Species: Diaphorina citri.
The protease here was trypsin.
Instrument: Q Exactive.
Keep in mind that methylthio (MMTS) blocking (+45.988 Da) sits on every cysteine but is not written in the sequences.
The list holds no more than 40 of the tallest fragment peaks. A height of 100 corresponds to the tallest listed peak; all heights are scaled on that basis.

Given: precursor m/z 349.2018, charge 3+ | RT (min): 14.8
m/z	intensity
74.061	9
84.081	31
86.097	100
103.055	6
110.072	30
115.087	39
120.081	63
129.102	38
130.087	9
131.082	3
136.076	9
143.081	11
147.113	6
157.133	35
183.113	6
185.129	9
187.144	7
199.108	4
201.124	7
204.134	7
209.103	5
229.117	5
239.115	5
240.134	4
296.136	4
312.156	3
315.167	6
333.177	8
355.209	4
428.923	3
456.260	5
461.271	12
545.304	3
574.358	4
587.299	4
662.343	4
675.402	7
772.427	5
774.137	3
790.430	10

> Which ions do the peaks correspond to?
147.113 y_1 +K
74.061 y_1++
204.134 y_2 +G
333.177 y_3 +E
461.271 y_4 +K
574.358 y_5 +I
675.402 y_6 +T
790.430 y_7 +D
143.081 b_2 +AA
129.102 y_1-H2O
130.087 y_1-NH3
315.167 y_3-H2O
772.427 y_7-H2O
115.087 a_2
157.133 internal AL-CO
185.129 internal AL
201.124 internal LD-CO
229.117 internal LD
84.081 immonium K-NH3
86.097 immonium L/I

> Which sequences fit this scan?
AALDTIKEGK (99%)

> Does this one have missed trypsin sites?
The missed-cleavage count is 1, with no cut after K7.

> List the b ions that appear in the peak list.
b2.

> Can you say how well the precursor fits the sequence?
The deviation from the calculated m/z of 349.2011 is +2.0 ppm.